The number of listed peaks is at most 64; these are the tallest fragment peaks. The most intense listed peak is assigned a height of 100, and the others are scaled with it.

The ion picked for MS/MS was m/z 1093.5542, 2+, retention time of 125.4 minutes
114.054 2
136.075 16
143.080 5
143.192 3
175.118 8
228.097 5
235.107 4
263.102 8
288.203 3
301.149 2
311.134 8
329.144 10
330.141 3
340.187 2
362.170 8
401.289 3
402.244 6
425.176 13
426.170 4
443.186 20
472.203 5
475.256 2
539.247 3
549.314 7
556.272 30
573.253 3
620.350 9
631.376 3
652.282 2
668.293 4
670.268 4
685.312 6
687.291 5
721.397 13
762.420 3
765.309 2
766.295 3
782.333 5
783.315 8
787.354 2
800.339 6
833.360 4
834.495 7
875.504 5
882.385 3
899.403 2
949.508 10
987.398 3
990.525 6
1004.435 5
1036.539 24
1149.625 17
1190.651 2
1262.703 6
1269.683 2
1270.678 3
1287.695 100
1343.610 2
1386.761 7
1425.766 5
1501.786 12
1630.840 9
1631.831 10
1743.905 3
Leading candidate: (ac)-ANTNLEDVPSLDLMTELLR (0.99)
Precursor mass error: +0.1 ppm
Intensity explained: 62%
Backbone bonds with an ion: 16 of 18
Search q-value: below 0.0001
Identified fragments:
ion	m/z
y11	1287.695
b5	556.272
b4	443.186
b4-H2O	425.176
y13	1501.786
y14 isotope	1631.831
b3	329.144
y14	1630.840
b3-H2O	311.134
b7-NH3	783.315
y1	175.118
y12	1386.761
b7	800.339
b6	685.312
y8	990.525
b2	228.097
y7	875.504
b7-H2O	782.333
internal NLED	472.203
b6-NH3	668.293
internal NTN	330.141
y6	762.420
y2	288.203
y15	1743.905
y5	631.376
y3	401.289
y11-NH3	1270.678
b8-NH3	882.385
b5-NH3	539.247
b8	899.403
y10	1190.651
y11-H2O	1269.683
b1	114.054
a3	301.149

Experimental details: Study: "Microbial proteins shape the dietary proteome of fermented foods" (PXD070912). For digestion, trypsin was used. Instrument: Orbitrap Exploris 480, HCD.